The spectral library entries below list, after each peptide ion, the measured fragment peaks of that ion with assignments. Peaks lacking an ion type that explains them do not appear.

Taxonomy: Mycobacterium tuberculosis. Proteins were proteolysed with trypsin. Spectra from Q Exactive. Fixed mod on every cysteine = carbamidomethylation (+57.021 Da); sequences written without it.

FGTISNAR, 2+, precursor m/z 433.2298
112.087 0.058 (immonium R-NH3) | 120.081 1.000 (immonium F) | 175.120 0.134 (y_1) | 177.103 0.079 (a_2) | 205.097 0.174 (b_2) |
288.138 0.060 (b_3-H2O) | 306.147 0.107 (b_3) | 360.198 0.078 (y_3) | 447.229 0.583 (y_4) | 560.312 0.171 (y_5) |
661.352 0.173 (y_6) | 700.374 0.115 (y_7-H2O) | 718.387 0.258 (y_7)
Estimated confidence: 99%